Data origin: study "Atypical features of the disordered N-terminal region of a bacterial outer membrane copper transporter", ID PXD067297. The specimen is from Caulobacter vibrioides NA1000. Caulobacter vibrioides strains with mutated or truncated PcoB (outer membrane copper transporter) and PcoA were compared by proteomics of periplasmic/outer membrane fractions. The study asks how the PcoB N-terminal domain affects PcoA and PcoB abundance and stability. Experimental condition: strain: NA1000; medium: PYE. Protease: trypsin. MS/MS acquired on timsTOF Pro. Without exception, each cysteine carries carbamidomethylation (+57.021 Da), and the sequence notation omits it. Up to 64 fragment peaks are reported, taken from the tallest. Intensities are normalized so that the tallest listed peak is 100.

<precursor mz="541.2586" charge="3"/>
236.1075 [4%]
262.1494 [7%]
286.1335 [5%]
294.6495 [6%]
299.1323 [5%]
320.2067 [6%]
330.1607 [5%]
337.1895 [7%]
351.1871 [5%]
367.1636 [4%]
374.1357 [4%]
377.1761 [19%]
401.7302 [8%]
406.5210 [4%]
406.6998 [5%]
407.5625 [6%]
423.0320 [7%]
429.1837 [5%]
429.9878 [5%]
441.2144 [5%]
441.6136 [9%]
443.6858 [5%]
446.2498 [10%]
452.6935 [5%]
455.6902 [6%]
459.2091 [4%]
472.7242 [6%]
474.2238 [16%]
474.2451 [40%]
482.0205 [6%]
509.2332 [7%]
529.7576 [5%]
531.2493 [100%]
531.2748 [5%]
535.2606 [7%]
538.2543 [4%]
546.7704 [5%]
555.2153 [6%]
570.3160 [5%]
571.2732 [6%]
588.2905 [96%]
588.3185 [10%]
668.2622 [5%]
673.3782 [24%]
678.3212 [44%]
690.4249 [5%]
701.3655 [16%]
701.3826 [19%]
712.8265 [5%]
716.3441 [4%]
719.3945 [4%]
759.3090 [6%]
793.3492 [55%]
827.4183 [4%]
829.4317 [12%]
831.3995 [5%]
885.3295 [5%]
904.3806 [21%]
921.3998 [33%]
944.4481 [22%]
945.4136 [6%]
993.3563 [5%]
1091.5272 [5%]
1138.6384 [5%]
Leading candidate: GRPYNIQDFGPDSR (prob. 99%)
Modified residues: none
Formula: C70H104N22O23
Theoretical neutral mass: 1620.7645 Da
Mass error: -6.5 ppm
Share of listed intensity explained: 72%
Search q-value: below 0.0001
Protein's organism: Caulobacter vibrioides
Precursor neutral mass: 1620.754 Da
Peptide ends: one end was not made by the enzyme
Residues whose order the peaks leave open: G1-Y4, S13-R14
Peak identities:
262.1494 → y2
286.1335 → b5-NH3 2+
294.6495 → b5 2+
351.1871 → b6 2+
377.1761 → y3
406.6998 → b7-NH3 2+
446.2498 → a4
452.6935 → y8-NH3 2+
472.7242 → b8 2+
474.2238 → y4
474.2451 → b4
509.2332 → y9-NH3 2+
531.2493 → y5
535.2606 → precursor-H2O 3+
571.2732 → b5-NH3
588.2905 → b5
673.3782 → a6
678.3212 → y6
701.3655 → b6
793.3492 → y7
829.4317 → b7
904.3806 → y8-NH3
921.3998 → y8
944.4481 → b8
1091.5272 → b9